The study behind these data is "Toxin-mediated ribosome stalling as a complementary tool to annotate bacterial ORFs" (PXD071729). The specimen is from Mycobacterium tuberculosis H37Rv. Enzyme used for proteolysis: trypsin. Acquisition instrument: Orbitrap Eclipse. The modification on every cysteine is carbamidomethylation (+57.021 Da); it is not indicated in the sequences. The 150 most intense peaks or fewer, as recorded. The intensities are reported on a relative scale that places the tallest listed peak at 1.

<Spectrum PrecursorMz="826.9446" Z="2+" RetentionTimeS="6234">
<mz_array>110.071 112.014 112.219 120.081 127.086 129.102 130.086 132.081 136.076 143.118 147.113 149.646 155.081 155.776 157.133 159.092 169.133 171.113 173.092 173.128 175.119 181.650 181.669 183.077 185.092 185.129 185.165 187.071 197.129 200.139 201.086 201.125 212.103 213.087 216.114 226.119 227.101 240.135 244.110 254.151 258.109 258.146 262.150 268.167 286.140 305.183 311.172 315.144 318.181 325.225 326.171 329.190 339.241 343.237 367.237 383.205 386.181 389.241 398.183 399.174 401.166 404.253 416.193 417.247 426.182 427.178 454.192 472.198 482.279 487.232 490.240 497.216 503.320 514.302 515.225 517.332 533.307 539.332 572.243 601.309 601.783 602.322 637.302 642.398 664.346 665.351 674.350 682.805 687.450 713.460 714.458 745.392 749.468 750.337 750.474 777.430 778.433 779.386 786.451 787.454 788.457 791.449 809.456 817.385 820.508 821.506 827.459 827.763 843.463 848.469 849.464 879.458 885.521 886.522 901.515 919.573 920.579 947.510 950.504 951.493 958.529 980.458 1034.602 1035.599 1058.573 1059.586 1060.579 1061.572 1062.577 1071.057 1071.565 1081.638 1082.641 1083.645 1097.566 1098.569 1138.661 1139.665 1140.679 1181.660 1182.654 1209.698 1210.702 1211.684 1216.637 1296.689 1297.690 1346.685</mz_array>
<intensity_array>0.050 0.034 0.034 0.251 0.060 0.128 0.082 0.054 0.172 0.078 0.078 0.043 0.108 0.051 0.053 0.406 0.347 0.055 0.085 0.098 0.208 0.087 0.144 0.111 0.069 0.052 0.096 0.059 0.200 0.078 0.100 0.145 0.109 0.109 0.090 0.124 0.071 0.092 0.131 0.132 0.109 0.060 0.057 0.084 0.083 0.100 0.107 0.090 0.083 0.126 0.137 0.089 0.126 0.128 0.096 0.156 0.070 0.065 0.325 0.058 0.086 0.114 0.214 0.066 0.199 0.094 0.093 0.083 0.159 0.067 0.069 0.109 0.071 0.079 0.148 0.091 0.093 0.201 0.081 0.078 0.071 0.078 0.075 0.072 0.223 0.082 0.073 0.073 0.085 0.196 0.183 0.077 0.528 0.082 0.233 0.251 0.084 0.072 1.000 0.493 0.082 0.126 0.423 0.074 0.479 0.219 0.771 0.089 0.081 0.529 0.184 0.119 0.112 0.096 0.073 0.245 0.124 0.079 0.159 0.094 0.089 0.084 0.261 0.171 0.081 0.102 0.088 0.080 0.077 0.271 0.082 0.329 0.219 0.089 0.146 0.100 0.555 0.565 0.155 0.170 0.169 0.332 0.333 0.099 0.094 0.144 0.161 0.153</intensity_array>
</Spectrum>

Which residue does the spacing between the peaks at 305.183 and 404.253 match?
The difference is 99.070, which corresponds to valine (V), residue mass 99.068.

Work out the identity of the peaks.
  129.102 y1-H2O
  130.086 y1-NH3
  147.113 y1
  159.092 immonium W
  173.092 a2
  183.077 b2-H2O
  200.139 y2-H2O
  201.086 b2
  201.125 y2-NH3
  226.119 int AGP
  254.151 int GPV
  258.109 b3
  258.146 int VSA
  305.183 y3
  315.144 int AGW
  383.205 int VPW
  386.181 int AGWA
  404.253 y4
  426.182 b4-H2O
  482.279 int VVPW
  487.232 a5
  497.216 b5-H2O
  503.320 y5
  515.225 b5
  572.243 b6
  786.451 y7
  787.454 y7 isotope
  788.457 y7 2nd isotope
  885.521 y8
  886.522 y8 isotope
  1081.638 y10
  1082.641 y10 isotope
  1083.645 y10 2nd isotope
  1138.661 y11
  1139.665 y11 isotope
  1209.698 y12
  1210.702 y12 isotope

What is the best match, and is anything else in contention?
EAGWAGPVVPWVVSAK
Estimated confidence: very high, 99%
Probable co-eluting peptide: AAPVGLFVETFGTETEDPVKIEK, 3+, precursor 826.43. Ions: b3 240.135, y3 389.241, y4 517.332, y6 713.460, y9 1058.573